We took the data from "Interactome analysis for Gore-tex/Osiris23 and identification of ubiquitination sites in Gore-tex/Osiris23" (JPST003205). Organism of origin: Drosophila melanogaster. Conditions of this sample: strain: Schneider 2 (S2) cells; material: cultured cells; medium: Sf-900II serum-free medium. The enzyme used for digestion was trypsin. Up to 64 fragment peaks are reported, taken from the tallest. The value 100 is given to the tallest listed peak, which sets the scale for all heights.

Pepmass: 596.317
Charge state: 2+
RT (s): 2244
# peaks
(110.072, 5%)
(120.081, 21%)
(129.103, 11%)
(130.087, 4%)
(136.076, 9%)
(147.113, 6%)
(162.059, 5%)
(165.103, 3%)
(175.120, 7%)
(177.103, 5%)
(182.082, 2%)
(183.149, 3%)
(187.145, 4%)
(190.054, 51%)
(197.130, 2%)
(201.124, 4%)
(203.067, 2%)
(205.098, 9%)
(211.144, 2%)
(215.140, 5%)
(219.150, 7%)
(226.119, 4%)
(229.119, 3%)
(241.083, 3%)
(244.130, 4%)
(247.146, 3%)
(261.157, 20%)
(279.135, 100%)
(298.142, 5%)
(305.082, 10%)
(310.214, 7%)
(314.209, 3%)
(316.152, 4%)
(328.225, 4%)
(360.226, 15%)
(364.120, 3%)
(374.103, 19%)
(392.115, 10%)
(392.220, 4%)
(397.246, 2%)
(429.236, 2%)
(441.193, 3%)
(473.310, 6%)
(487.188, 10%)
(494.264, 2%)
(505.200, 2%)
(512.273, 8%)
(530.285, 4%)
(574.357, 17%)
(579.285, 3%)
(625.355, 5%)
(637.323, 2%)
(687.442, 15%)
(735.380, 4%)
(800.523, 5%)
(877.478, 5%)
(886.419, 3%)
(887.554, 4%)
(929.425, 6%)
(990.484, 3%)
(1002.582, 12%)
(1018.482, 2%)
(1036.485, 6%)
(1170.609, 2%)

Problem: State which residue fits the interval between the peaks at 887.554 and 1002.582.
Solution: Here the gap is 115.028, a match for aspartate (D) with its residue mass of 115.027.

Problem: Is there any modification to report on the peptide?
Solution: Yes. To be listed: acetylation on the N-terminus and oxidation on M1.

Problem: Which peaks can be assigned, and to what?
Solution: 129.103 y1-H2O; 130.087 y1-NH3; 147.113 y1; 162.059 a1; 187.145 internal-IT-CO; 190.054 b1; 197.130 internal-IT-H2O; 201.124 internal-SL; 203.067 internal-DS; 215.140 internal-IT; 241.083 b2-CH4SO; 244.130 y2-NH3; 261.157 y2; 298.142 internal-DSL-H2O; 305.082 b2; 310.214 internal-LIT-H2O; 314.209 internal-SLI; 316.152 internal-DSL; 328.225 internal-LIT; 360.226 y3; 364.120 a3; 374.103 b3-H2O; 392.115 b3; 429.236 internal-DSLI; 473.310 y4; 487.188 b4-H2O; 505.200 b4; 574.357 y5; 687.442 y6; 800.523 y7; 887.554 y8; 1002.582 y9

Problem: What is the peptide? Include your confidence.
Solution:
1. (ac)-M(ox)DSLITIVNK (0.99)